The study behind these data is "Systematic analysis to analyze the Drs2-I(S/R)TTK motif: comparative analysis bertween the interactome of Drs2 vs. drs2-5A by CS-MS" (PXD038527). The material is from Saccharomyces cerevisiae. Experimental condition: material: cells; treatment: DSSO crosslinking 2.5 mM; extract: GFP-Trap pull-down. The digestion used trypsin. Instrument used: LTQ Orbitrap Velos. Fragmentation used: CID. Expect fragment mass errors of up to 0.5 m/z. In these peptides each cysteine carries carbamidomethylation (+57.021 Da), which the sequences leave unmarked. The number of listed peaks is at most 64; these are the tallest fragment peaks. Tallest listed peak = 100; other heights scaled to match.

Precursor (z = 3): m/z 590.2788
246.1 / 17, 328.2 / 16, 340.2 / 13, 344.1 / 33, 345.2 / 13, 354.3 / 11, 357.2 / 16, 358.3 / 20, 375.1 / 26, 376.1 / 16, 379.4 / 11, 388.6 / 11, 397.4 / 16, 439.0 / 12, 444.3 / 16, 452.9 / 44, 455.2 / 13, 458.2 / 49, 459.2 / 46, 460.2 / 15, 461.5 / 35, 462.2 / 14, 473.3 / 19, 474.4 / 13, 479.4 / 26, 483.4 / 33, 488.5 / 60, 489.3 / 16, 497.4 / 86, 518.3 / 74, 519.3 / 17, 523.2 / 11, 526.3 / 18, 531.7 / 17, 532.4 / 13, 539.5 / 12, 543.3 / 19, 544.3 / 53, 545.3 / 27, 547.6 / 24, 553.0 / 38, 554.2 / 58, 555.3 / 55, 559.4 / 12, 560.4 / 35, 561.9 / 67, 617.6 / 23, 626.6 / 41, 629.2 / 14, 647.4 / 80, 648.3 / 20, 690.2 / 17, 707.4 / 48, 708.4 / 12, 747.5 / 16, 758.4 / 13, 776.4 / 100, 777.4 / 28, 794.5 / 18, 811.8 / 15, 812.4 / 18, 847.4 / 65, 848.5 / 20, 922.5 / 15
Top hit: QRGFAFSQAEEGGQEK, high
Chemical formula: C75H113N23O27; Theoretical neutral mass: 1767.8176 Da; Intensity explained: 48%; Bond coverage: 8 of 15; Taxon: Saccharomyces cerevisiae
Annotation: 518.3 y5, 647.4 y6, 776.4 y7, 847.4 y8, 488.5 y9^2, 531.7 y10^2, 560.4 b5, 707.4 b6, 354.3 b6^2, 794.5 b7, 922.5 b8, 497.4 b9^2, 561.9 b10^2, 626.6 b11^2, 747.5 b14^2, 758.4 y7-18, 543.3 b5-17, 452.9 b8-18^2, 519.3 y5 M+1, 648.3 y6 M+1, 708.4 b6 M+1, 848.5 y8 M+1